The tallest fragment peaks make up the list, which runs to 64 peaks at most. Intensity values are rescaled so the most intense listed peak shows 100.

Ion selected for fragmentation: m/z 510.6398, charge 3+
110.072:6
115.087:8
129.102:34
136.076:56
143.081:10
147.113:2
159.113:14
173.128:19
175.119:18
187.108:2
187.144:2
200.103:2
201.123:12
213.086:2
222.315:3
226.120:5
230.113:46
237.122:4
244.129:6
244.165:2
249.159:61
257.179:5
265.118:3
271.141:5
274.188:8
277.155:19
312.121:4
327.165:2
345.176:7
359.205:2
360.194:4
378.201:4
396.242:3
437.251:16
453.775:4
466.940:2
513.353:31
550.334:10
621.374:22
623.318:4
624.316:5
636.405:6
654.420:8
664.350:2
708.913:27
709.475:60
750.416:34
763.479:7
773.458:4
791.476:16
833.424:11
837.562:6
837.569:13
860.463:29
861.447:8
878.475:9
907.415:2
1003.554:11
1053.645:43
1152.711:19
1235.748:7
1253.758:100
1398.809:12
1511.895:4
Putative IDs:
  LYTVTDKPVPIKR	very high
Modified residues: none
Calculated mass: 1528.8977 Da
Precursor mass error: -0.1 ppm
Bond coverage: 8 of 12
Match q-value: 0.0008
Measured neutral mass: 1528.898 Da
Cleavage: one end was not made by the enzyme
Residues the ladder does not order: T5-D6, P8-V9, P10-K12
Peak labels:
- immonium Y, 136.076
- internal TV-CO, 173.128
- y1, 175.119
- internal TV, 201.123
- internal YT-CO, 237.122
- internal DK, 244.129
- a2, 249.159
- y4 2+, 257.179
- internal YT, 265.118
- b2, 277.155
- internal TDK-H2O, 327.165
- internal TDK, 345.176
- b3-H2O, 360.194
- b3, 378.201
- y4, 513.353
- y12 2+, 708.913
- y6, 709.475
- y7, 837.569
- y9, 1053.645
- y10, 1152.711
- y11-H2O, 1235.748
- y11, 1253.758
- y12-H2O, 1398.809

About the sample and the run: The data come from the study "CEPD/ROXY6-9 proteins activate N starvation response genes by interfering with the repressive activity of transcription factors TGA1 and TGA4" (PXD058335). The sample was taken from Arabidopsis thaliana. Sample conditions: strain: Col-0; material: root; treatment: biotin 150 µM, 1 h; extract: streptavidin pull-down of biotinylated proteins. Protease: trypsin. Spectra were acquired on Q Exactive HF. These are deconvoluted peaks, so an ion of higher charge, the precursor included, can appear at its 1+ m/z.